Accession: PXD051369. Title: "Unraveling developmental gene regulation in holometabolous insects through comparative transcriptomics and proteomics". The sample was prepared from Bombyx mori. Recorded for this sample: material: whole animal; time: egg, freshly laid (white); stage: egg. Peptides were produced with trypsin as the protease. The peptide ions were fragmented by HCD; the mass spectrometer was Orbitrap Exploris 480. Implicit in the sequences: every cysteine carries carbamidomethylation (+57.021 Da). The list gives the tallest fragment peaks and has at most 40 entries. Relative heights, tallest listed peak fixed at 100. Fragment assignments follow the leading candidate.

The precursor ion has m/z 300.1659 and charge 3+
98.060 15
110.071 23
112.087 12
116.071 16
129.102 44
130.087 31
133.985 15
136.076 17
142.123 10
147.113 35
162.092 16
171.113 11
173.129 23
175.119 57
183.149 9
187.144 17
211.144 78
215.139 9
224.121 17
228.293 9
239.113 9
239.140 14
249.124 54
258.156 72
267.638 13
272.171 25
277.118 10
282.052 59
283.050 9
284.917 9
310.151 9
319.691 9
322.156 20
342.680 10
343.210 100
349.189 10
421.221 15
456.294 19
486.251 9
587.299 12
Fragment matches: 110.071 imm H, 129.102 y1-H2O, 130.087 y1-NH3, 147.113 y1, 187.144 a2, 215.139 b2, 342.680 y6²⁺, 349.189 y3, 486.251 y4, 587.299 y5
Assignment: ITPTHAMK
Confidence: 99%
Modifications: none
Chemical formula: C39H67N11O11S
Precursor mass error: +1.8 ppm
Matched intensity: 21%
Backbone bonds with an ion: 5 of 7
Residues whose order the peaks leave open: I1-T2, A6-M7